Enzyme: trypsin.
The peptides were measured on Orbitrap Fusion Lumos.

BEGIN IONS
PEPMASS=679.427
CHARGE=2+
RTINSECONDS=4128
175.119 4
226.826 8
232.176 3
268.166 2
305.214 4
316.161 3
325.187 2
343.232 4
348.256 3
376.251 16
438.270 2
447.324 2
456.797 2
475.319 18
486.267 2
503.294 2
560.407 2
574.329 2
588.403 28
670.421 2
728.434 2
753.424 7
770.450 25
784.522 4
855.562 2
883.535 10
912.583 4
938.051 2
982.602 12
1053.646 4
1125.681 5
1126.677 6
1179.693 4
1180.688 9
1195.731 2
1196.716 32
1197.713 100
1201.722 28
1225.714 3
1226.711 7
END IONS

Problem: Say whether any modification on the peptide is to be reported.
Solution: Yes, the peptide is modified: a TMTpro tag on the N-terminus.

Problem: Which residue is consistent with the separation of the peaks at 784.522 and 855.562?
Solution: Between the peaks lies a gap of 71.040, matching alanine (A), for which the residue mass is 71.037.

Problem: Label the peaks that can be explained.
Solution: y1 = 175.12, y5 = 503.29, y6 = 574.33, y8 = 770.45, y9 = 883.54, y10 = 982.60, b1 = 376.25, b2 = 475.32, b3 = 588.40, b5 = 784.52, b6 = 855.56, b7 = 912.58, y3-NH3 = 316.16, y5-NH3 = 486.27, y8-NH3 = 753.42, a1 = 348.26, a2 = 447.32, a3 = 560.41, p-H2O 2+ = 670.42, internal-PVA = 268.17, internal-PVAG = 325.19, internal-PVAGL = 438.27, cleaved tag = 305.21

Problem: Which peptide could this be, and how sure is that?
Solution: (tmtpro)-AVIPVAGLGTR (prob. 99%)

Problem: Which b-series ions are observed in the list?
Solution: b1, b2, b3, b5, b6 and b7.